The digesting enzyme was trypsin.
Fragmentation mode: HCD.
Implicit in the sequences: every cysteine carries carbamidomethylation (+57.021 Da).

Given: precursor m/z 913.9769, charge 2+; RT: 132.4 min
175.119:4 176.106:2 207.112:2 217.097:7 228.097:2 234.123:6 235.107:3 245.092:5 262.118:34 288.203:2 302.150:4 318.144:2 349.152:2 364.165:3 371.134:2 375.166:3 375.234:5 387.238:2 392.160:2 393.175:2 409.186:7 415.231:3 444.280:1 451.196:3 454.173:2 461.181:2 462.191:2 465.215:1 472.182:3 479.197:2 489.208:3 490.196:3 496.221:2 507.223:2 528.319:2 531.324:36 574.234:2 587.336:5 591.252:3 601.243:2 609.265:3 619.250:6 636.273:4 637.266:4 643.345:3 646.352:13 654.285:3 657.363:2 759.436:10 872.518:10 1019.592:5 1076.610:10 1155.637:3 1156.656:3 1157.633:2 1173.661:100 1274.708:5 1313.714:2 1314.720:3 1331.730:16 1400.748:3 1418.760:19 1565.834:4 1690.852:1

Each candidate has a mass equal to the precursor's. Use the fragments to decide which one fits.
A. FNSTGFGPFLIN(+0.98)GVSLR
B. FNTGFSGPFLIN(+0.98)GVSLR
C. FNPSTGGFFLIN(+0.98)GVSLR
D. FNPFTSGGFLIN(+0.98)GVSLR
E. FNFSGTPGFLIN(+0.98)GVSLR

Answer: E
b and y ions with a match: 15 for A, 13 for B, 10 for C, 11 for D and 19 for E.

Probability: 99%
Identified fragments: 175.119 -> y1+, 207.112 -> FS-CO internal, 217.097 -> FS-H2O internal, 234.123 -> a2+, 235.107 -> FS internal, 245.092 -> b2-NH3+, 262.118 -> b2+, 288.203 -> y2+, 302.150 -> PGF internal, 349.152 -> NFS internal, 375.234 -> y3+, 392.160 -> b3-NH3+, 393.175 -> FSGT internal, 409.186 -> b3+, 415.231 -> PGFL internal, 479.197 -> b4-NH3+, 496.221 -> b4+, 528.319 -> PGFLI internal, 531.324 -> y5+, 587.336 -> y11++, 636.273 -> b6-H2O+, 637.266 -> b6-NH3+, 643.345 -> PGFLIN(+0.98) internal, 646.352 -> y6+, 654.285 -> b6+, 657.363 -> y13-H2O++, 759.436 -> y7+, 872.518 -> y8+, 1019.592 -> y9+, 1076.610 -> y10+, 1173.661 -> y11+, 1274.708 -> y12+, 1313.714 -> y13-H2O+, 1314.720 -> y13-H2O+ isotope, 1331.730 -> y13+, 1400.748 -> y14-H2O+, 1418.760 -> y14+, 1565.834 -> y15+